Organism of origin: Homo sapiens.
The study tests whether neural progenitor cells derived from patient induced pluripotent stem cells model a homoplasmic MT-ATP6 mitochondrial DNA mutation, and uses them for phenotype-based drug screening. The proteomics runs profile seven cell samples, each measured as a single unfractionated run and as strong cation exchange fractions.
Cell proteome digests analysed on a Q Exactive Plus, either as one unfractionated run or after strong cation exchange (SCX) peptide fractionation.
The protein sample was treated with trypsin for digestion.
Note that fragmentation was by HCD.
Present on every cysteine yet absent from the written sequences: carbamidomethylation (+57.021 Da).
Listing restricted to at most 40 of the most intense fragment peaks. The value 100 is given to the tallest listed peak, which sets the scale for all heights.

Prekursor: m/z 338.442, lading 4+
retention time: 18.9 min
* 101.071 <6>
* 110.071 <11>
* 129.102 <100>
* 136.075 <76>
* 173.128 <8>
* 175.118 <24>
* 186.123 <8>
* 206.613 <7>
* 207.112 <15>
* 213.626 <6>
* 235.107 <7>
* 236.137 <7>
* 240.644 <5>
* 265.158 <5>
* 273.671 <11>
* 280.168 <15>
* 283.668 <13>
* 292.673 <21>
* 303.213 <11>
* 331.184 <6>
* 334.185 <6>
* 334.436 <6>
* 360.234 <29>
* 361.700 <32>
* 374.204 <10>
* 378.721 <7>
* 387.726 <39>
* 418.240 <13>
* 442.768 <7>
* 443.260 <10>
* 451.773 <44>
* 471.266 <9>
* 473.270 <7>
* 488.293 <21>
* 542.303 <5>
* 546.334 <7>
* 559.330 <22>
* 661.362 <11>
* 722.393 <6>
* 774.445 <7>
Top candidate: KGKDSLYAQGKR [99%]
PTMs: none
Formula: C58H99N19O18
Monoisotopic mass: 1349.7415 Da
Share of listed intensity explained: 49%
Protein match: Large ribosomal subunit protein eL42 (RPL36A, P83881)
Location: 28-39
Organism: Homo sapiens
Precursor neutral mass: 1349.739 Da
Fragment ions: 101.071: immonium Q, 136.075: immonium Y, 175.118: y1, 186.123: b2, 206.613: b4-NH3(2+), 207.112: int(YA-CO), 235.107: int(YA), 236.137: y4-NH3(2+), 280.168: y5(2+), 303.213: y2, 334.185: p-NH3(4+), 334.436: p-NH3(4+) 13C, 360.234: y3, 361.700: y6(2+), 418.240: y7(2+), 471.266: y4-NH3, 488.293: y4, 542.303: y5-NH3, 559.330: y5, 722.393: y6